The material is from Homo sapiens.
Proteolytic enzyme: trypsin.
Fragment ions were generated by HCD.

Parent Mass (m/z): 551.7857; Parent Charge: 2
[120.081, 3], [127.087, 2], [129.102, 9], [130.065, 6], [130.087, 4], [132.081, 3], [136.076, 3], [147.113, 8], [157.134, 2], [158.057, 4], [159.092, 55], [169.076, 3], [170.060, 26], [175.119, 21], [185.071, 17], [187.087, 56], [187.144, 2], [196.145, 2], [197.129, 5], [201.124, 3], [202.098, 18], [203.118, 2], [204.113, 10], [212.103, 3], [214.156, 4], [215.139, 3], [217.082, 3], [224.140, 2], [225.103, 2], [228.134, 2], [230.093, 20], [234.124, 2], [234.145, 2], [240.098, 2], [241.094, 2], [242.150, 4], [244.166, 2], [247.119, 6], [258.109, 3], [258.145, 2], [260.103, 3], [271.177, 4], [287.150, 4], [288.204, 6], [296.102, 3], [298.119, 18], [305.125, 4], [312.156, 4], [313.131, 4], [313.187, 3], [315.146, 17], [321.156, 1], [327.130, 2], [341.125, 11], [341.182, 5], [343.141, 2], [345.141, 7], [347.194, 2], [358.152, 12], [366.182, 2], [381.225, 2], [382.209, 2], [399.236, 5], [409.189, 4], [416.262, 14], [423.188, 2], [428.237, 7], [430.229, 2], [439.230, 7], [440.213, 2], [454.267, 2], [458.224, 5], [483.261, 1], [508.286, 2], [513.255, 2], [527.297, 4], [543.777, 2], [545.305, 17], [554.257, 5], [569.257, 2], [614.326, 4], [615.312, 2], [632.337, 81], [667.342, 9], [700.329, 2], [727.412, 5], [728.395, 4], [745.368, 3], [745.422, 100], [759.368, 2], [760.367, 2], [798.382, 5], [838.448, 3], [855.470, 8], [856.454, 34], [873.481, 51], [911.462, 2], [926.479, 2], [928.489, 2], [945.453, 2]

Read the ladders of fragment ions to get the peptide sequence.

The precursor at m/z 551.7857 with charge 2+ has a neutral mass of 1101.557 Da.

y ladder from the C-terminus, baseline water + proton = 19.018:
y1 175.119: +156.101 = R
y2 288.204: +113.085 = L/I
y3 416.262: +128.058 = Q
y4 545.305: +129.043 = E
y5 632.337: +87.032 = S
y6 745.422: +113.085 = L/I
y7 873.481: +128.059 = Q
MH+ - last y ion: 229.08 = possibly D + N (order not shown)

b-ion series, N-terminus onward, starting at 1.007 (a proton):
b? 230.093: +229.086 = possibly D + N (order not shown)
b? 358.152: +128.059 = Q

These steps get as far as {229.086}QLSEQLR, leaving the gaps open. L stands for leucine or isoleucine, which have the same mass.

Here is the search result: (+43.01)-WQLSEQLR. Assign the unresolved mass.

The gap of 229.086 is (+43.01)-W, calculated 229.085.
Calculated mass 1101.557 Da; observed 1101.557 Da.

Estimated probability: 99%
Ions assigned:
159.092  Imm-W
175.119  y1
201.124  int. LS
202.098  a1
214.156  int. QL-CO
217.082  int. SE
230.093  b1
240.098  int. EQ-H2O
242.150  int. QL
258.109  int. EQ
271.177  y2-NH3
288.204  y2
327.130  int. SEQ-H2O
341.125  b2-NH3
345.141  int. SEQ
358.152  b2
399.236  y3-NH3
416.262  y3
428.237  y7-H2O(2+)
458.224  int. QLSE
527.297  y4-H2O
545.305  y4
614.326  y5-H2O
615.312  y5-NH3
632.337  y5
727.412  y6-H2O
728.395  y6-NH3
745.422  y6
855.470  y7-H2O
856.454  y7-NH3
873.481  y7